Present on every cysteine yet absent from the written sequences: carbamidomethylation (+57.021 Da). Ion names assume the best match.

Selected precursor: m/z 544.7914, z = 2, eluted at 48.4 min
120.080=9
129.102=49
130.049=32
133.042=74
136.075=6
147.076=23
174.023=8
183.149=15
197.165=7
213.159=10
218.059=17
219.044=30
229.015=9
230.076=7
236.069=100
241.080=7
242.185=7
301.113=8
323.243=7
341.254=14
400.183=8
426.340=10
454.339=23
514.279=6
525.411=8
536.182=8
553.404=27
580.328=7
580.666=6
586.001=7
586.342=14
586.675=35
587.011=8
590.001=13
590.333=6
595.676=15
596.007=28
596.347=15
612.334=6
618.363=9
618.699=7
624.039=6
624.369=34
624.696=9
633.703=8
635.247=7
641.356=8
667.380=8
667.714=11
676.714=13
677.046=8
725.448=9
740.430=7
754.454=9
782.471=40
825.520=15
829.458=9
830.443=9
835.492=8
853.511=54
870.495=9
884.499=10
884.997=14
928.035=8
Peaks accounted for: y2 (236.069), y6 (536.182), y7 (635.247), b2 (242.185), b3 (341.254), b4 (454.339), b5 (553.404), b7 (725.448), b8 (782.471), b9 (853.511), y2-H2O (218.059), b3-H2O (323.243), b9-H2O (835.492), a4 (426.340), a5 (525.411), a9 (825.520), int(GDG) (230.076), int(GDGA) (301.113), Imm-C(cam) (133.042)
ID: KLVIVGDGACG
Confidence in the match: 0.99
Mods: only the fixed ones; Calculated monoisotopic mass: 1087.5696 Da; Precursor error: -1.2 ppm; Bonds covered: 7 of 10; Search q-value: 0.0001; Precursor neutral mass: 1087.568 Da

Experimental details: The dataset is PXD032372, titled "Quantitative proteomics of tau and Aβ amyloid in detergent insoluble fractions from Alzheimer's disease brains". This sample is of Homo sapiens origin. Proteolysis: Lys-N. Spectra were acquired by HCD fragmentation; the instrument was Orbitrap Eclipse.